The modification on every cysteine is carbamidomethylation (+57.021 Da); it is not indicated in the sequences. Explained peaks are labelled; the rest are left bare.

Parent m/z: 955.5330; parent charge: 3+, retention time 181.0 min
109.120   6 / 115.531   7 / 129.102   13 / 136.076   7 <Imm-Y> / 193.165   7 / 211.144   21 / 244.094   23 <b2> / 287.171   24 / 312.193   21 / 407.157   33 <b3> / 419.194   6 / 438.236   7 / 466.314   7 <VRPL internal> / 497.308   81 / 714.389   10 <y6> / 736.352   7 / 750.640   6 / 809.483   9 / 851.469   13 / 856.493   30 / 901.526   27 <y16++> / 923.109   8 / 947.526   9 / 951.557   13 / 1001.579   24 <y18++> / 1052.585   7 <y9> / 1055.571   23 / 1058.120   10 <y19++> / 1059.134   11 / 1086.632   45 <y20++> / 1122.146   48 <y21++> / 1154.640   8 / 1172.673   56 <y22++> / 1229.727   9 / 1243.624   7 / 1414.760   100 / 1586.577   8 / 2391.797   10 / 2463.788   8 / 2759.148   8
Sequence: ENYLTAGLTVGQVRPLVPLQPVTQNR at M+1 (good)
Mods: none
Theoretical neutral mass: 2862.5716 Da
Explained intensity: 38%
Bonds covered: 10 of 25
Source protein: Plakophilin-2 (PKP2, Q99959)
Position in protein: 259-284
Precursor neutral mass: 2863.577 Da (M+1 peak)

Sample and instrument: Biological source: Homo sapiens. Conditions of this sample: material: cells; strain: 143B.TK- and its rho0 derivative (mixed); method: SILAC labelling, Q Exactive; silac mix: rho0 cells versus parental 143B.TK- cells. For digestion, trypsin was used. Acquired with HCD fragmentation.